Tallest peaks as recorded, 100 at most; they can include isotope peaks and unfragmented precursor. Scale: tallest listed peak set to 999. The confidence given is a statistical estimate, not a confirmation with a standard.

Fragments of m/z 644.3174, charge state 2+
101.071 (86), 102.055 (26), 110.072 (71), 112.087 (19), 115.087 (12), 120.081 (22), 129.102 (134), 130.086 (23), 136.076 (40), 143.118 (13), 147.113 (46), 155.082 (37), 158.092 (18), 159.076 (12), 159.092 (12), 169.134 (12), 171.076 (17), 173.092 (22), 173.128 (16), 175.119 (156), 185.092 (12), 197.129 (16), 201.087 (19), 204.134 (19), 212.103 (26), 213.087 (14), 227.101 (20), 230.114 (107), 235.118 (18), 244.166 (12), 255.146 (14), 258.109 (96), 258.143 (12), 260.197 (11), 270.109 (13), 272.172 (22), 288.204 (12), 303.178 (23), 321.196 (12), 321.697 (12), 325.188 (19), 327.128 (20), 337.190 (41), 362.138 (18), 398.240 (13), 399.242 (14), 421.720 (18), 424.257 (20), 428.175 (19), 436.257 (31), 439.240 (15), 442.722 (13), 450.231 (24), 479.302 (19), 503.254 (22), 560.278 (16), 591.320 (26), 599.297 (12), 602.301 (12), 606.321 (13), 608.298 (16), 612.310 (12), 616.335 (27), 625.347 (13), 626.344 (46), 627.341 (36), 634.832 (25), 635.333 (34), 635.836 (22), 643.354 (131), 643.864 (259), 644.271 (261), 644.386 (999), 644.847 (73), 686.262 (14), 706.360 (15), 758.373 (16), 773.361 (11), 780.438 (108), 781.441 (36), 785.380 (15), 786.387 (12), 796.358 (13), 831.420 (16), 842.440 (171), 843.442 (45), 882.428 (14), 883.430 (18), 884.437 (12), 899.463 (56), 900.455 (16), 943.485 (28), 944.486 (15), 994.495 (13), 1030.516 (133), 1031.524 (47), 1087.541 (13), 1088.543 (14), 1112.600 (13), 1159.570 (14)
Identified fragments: 175.119 [y1 +R]; 303.178 [y2 +Q]; 503.254 [y4 +AE]; 616.335 [y5 +I]; 842.440 [y7 +PE]; 421.720 [y7++]; 943.485 [y8 +T]; 1030.516 [y9 +S]; 1159.570 [y10 +E]; 258.109 [b2 +(cam)-AE]; 785.380 [b7]; 158.092 [y1-NH3]; 327.128 [b3-H2O]; 428.175 [b4-H2O]; 101.071 [a1]; 230.114 [a2]; 102.055 [Imm-E]; 112.087 [Imm-R-NH3]; 786.387 [b7 isotope]; 843.442 [y7 isotope]; 944.486 [y8 isotope]; 1031.524 [y9 isotope]
Possible sequences:
* (cam)-AESTPEIAEQR (0.45)
* AE(cam)STPEIAEQR (0.40)
Protein match: COP9 signalosome complex subunit 1 (GPS1, Q13098); Organism: Homo sapiens; Observed mass: 1286.620 Da

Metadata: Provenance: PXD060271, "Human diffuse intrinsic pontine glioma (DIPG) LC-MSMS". Taxon: Homo sapiens. Proteolytic enzyme: trypsin. Fragment spectra were generated by HCD and measured on Q Exactive HF.